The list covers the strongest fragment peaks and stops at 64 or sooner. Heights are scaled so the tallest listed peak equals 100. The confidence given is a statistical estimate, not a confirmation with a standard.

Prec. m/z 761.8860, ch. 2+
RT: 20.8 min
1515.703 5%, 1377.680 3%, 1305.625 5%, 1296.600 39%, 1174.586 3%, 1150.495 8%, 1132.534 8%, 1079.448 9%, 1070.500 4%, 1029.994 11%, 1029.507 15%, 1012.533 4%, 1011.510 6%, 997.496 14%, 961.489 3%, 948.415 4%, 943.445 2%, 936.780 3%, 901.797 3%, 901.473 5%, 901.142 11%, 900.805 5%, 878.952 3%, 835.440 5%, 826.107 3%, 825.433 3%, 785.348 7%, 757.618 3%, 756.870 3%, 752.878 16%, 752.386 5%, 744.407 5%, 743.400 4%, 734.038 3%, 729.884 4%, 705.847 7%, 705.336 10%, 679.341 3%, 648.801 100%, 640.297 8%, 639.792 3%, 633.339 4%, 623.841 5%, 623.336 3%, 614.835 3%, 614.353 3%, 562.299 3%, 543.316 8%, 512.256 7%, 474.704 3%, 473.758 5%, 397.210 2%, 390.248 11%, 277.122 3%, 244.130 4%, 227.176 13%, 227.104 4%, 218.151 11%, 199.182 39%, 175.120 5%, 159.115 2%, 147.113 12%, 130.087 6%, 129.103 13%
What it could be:
1) LLPESERADYMAK: 0.99
Formula: C66H107N17O22S | Monoisotopic mass: 1521.7497 Da | Precursor error: +5.1 ppm | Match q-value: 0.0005 | Precursor neutral mass: 1521.757 Da | Termini: one end was not made by the enzyme
Ions assigned: y1-H2O = 129.103; y1-NH3 = 130.087; y1 = 147.113; a2 = 199.182; y2 = 218.151; internal-PE = 227.104; b2 = 227.176; y4 = 512.256; y11-H2O^2 = 639.792; y11-NH3^2 = 640.297; y11^2 = 648.801; y12^2 = 705.336; precursor-H2O^2 = 752.878; b9 = 1011.510; y9 = 1070.500; b10 = 1174.586; y11 = 1296.600; b11 = 1305.625

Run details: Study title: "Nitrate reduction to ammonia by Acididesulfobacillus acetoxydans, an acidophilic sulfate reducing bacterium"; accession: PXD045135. This one is from Acididesulfobacillus acetoxydans. Recorded for this sample: strain: DSM 29876; material: cells; medium: anoxic basal medium with glycerol and yeast extract; time: mid-exponential phase; treatment: sulfate as electron acceptor (20 mM sulfate). Digestion was done with trypsin. Fragmentation was carried out by HCD, with Orbitrap Exploris 480 as the instrument.